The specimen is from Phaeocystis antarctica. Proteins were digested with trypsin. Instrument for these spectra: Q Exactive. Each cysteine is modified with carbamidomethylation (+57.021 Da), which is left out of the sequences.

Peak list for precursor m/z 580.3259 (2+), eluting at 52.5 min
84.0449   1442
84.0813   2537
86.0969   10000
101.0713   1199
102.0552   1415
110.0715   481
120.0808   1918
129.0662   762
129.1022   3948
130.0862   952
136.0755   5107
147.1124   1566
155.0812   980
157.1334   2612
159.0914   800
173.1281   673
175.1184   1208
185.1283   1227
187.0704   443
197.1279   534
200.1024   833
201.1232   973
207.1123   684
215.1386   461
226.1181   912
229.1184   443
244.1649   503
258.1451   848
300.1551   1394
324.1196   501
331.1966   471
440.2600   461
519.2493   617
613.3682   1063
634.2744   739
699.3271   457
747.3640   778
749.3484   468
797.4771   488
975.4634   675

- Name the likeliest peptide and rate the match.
  #1 GAAYALPQLQK	near certain

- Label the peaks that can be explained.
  {"L/I immonium": 86.0969, "Y immonium": 136.0755, "y1-H2O": 129.1022, "K-NH3 immonium": 84.0813, "y1": 147.1124, "Q-NH3 immonium": 84.0449, "a2": 101.0713, "y5": 613.3682, "y1-NH3": 130.0862, "int. PQ": 226.1181, "y2-NH3": 258.1451, "b3": 200.1024, "b2": 129.0662, "y7": 797.4771}
Probable co-eluting peptide: AIDLIDEAGSR [z=2] - y1 175.1184, b2 185.1283, b3 300.1551, y5 519.2493, y6 634.2744, y7 747.3640